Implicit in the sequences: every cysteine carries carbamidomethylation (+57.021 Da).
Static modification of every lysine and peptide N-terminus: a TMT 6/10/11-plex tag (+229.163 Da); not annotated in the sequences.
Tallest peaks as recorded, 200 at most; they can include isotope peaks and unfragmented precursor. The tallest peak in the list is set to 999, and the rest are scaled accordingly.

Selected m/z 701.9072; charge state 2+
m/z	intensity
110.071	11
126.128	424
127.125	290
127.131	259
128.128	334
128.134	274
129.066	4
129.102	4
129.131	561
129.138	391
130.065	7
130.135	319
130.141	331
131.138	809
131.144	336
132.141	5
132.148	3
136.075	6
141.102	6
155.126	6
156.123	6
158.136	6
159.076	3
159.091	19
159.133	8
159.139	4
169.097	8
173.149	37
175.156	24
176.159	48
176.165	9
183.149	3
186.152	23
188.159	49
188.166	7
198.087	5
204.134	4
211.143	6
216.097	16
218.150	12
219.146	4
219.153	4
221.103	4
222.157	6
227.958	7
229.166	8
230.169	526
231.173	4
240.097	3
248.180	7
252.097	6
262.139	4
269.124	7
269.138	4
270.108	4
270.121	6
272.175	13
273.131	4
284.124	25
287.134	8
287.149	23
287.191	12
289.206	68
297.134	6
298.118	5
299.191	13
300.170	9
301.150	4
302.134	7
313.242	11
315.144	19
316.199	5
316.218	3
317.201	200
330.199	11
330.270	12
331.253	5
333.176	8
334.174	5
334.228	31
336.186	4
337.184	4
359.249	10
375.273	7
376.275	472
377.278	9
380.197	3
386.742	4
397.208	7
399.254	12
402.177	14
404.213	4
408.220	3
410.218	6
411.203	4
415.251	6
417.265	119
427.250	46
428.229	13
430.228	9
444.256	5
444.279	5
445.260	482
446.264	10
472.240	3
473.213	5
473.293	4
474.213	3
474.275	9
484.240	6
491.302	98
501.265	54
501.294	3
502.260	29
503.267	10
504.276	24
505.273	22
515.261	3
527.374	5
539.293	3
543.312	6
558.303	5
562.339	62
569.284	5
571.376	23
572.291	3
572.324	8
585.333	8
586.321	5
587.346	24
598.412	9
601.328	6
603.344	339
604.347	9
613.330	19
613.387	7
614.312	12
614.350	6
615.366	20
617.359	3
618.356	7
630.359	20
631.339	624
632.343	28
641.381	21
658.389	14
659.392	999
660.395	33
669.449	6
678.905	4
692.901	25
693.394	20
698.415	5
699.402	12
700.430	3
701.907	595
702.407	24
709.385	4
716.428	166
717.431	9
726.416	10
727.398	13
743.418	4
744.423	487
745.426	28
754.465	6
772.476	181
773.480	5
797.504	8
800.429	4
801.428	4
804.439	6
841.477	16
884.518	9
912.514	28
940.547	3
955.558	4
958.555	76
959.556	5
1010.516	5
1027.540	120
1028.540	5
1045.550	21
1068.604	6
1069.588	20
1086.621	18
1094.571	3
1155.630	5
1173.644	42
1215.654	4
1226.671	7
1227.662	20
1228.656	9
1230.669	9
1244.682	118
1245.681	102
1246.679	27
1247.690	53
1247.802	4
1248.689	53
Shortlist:
1. SQWLPADK (confidence 0.99)
Calculated monoisotopic mass: 1401.8022 Da
Mass error: -1.7 ppm
Explained intensity: 88%
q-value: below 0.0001
Protein's organism: Drosophila melanogaster
Labelled peaks:
ion	m/z
y1	376.275
y2	491.302
y3	562.339
y4	659.392
y4++	330.199
y5	772.476
y5++	386.742
y6	958.555
y7	1086.621
b1	317.201
b2	445.260
b3	631.339
b4	744.423
b5	841.477
b6	912.514
b7	1027.540
y1-NH3	359.249
y2-H2O	473.293
y2-NH3	474.275
y4-H2O	641.381
y5-H2O	754.465
y6-H2O	940.547
y7-H2O	1068.604
y7-NH3	1069.588
b2-H2O	427.250
b2-NH3	428.229
b3-H2O	613.330
b3-NH3	614.312
b4-H2O	726.416
b4-NH3	727.398
b7-NH3	1010.516
a1	289.206
a2	417.265
a3	603.344
a4	716.428
a6	884.518
parent-H2O++	692.901
parent-NH3++	693.394
parent++	701.907
internal PA-CO	141.102
internal PA	169.097
internal LP-CO	183.149
internal LP	211.143
internal WL-CO	272.175
internal PAD	284.124
internal QW-CO	287.149
internal WL	300.170
internal QW	315.144
internal LPAD	397.208
imm. W	159.091
intact tag	230.169
tag reporter	126.128
tag reporter	127.125
tag reporter	127.131
tag reporter	128.128
tag reporter	128.134
tag reporter	129.131
tag reporter	129.138
tag reporter	130.135
tag reporter	130.141
tag reporter	131.138
tag reporter	131.144
tag reporter isotope	132.141
tag reporter isotope	132.148
intact tag isotope	231.173
y1 isotope	377.278
b2 isotope	446.264
a3 isotope	604.347
b3 isotope	632.343
y4 isotope	660.395
parent++ isotope	702.407
a4 isotope	717.431
b4 isotope	745.426
y5 isotope	773.480
y6 isotope	959.556
b7 isotope	1028.540

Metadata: Species sampled: Drosophila melanogaster. Recorded for this sample: material: embryos; time: 18-24 h after egg laying; extract: anti-HA immunoprecipitation; mixed conditions: BRWD3-HA IP and Oregon-R control IP, 3 replicates each. The peptides result from digestion with trypsin. Note that the data were acquired on Orbitrap Fusion with HCD fragmentation.